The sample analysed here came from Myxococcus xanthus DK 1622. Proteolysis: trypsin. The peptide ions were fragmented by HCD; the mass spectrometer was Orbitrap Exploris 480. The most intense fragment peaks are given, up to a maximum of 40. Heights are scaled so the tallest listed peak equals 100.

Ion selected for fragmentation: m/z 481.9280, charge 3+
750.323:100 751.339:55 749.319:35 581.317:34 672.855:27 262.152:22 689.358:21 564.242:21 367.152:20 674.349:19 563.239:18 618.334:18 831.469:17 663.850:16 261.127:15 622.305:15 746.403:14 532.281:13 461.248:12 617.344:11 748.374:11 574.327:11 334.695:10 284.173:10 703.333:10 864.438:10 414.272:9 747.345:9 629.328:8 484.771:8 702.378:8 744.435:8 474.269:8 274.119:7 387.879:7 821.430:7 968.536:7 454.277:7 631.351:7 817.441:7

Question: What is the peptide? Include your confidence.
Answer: VGTAFHSLVTQQR
Probability correct: 99%
Competing matches: none

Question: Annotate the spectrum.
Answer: 672.855 = y(12)^2, 831.469 = y(7), 663.850 = y(12)-H2O^2, 532.281 = y(4), 484.771 = y(8)^2, 744.435 = y(6), 968.536 = y(8), 631.351 = y(5)